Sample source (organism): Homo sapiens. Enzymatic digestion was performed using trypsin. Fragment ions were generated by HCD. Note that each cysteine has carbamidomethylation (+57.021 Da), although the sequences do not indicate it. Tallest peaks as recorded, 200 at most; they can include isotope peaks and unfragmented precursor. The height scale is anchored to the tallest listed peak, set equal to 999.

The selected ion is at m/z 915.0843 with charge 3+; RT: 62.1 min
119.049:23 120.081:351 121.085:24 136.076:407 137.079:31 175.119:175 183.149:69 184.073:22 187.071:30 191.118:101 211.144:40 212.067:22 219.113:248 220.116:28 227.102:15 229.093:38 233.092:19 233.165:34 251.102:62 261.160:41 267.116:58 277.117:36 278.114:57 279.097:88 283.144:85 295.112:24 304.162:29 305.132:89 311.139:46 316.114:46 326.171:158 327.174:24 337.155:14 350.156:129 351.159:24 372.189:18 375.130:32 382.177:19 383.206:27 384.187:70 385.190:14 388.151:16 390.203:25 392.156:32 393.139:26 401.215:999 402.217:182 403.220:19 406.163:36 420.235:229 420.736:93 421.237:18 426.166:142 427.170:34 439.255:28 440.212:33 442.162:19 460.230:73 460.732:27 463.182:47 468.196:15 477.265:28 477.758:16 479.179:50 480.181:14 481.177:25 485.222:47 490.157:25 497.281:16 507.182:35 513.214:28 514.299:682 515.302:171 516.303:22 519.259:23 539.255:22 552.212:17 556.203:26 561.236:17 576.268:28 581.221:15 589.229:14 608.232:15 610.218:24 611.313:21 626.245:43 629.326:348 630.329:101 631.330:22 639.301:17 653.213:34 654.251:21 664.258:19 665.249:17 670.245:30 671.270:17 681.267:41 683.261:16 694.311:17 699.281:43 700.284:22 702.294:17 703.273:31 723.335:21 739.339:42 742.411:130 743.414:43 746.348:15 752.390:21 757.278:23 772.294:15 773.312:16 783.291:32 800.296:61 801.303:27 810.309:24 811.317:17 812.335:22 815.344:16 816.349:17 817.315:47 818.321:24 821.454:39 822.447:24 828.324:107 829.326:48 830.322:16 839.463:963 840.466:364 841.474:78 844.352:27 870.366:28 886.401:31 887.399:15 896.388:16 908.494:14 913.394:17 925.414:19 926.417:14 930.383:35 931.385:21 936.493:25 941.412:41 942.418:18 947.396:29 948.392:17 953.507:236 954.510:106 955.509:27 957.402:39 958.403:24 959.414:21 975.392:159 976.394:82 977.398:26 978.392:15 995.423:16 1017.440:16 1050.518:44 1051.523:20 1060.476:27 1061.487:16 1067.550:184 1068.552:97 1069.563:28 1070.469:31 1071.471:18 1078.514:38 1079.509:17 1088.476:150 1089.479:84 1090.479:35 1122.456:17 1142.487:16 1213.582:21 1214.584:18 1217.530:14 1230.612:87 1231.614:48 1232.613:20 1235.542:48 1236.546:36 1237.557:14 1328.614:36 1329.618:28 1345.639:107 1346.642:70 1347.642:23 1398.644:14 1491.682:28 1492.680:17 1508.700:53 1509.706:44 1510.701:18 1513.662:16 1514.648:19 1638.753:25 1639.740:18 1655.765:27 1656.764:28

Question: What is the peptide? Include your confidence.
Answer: FAMYGEEFIFYDYNNPLDLPER
Chance of being right: 99%
Also possible: -

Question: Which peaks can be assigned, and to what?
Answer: 120.081 immonium F; 121.085 immonium F iso1; 136.076 immonium Y; 137.079 immonium Y iso1; 175.119 y1; 183.149 PL-CO internal; 187.071 GE internal; 191.118 a2; 211.144 PL internal; 219.113 b2; 220.116 b2 iso1; 227.102 PE internal; 229.093 NN internal; 233.165 FI-CO internal; 251.102 YD-CO internal; 261.160 FI internal; 267.116 MY-CO internal; 277.117 EF internal; 278.114 YN internal; 279.097 YD internal; 283.144 FY-CO internal; 295.112 MY internal; 304.162 y2; 311.139 FY internal; 316.114 GEE internal; 326.171 PLD internal; 327.174 PLD internal iso1; 350.156 b3; 351.159 b3 iso1; 383.206 y3-H2O; 384.187 y3-NH3; 385.190 y3-NH3 iso1; 388.151 EEF-H2O internal; 390.203 EFI internal; 392.156 YNN internal; 393.139 DYN internal; 401.215 y3; 402.217 y3 iso1; 403.220 y3 iso2; 406.163 EEF internal; 420.235 y7^2; 420.736 y7^2 iso1; 421.237 y7^2 iso2; 426.166 FYD internal; 427.170 FYD internal iso1; 439.255 PLDL internal; 440.212 NPLD internal; 442.162 YDY internal; 463.182 GEEF internal; 479.179 YGEE internal; 480.181 YGEE internal iso1; 481.177 MYGE internal; 485.222 a4; 507.182 DYNN internal; 513.214 b4; 514.299 y4; 515.302 y4 iso1; 516.303 y4 iso2; 556.203 YDYN internal; 589.229 FYDY internal; 611.313 y5-H2O; 629.326 y5; 630.329 y5 iso1; 631.330 y5 iso2; 681.267 b6-H2O; 699.281 b6; 700.284 b6 iso1; 742.411 y6; 743.414 y6 iso1; 746.348 y12-NH3^2; 810.309 b7-H2O; 811.317 b7-H2O iso1; 821.454 y7-H2O; 828.324 b7; 829.326 b7 iso1; 830.322 b7 iso2; 839.463 y7; 840.466 y7 iso1; 841.474 y7 iso2; 947.396 a8; 948.392 a8 iso1; 953.507 y8; 954.510 y8 iso1; 955.509 y8 iso2; 975.392 b8; 976.394 b8 iso1; 977.398 b8 iso2; 1050.518 y9-NH3; 1051.523 y9-NH3 iso1; 1060.476 a9; 1061.487 a9 iso1; 1067.550 y9; 1068.552 y9 iso1; 1069.563 y9 iso2; 1070.469 b9-H2O; 1071.471 b9-H2O iso1; 1088.476 b9; 1089.479 b9 iso1; 1090.479 b9 iso2; 1213.582 y10-NH3; 1214.584 y10-NH3 iso1; 1217.530 b10-H2O; 1230.612 y10; 1231.614 y10 iso1; 1232.613 y10 iso2; 1235.542 b10; 1236.546 b10 iso1; 1237.557 b10 iso2; 1328.614 y11-NH3; 1329.618 y11-NH3 iso1; 1345.639 y11; 1346.642 y11 iso1; 1347.642 y11 iso2; 1491.682 y12-NH3; 1492.680 y12-NH3 iso1; 1508.700 y12; 1509.706 y12 iso1; 1510.701 y12 iso2; 1638.753 y13-NH3; 1655.765 y13; 1656.764 y13 iso1

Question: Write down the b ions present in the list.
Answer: b2, b3, b4, b6, b7, b8, b9 and b10.

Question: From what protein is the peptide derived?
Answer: EEF1A lysine methyltransferase 1 (EEF1AKMT1, Q8WVE0), residues 108 to 129.

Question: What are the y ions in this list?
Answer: y1, y2, y3, y4, y5, y6, y7, y8, y9, y10, y11, y12 and y13.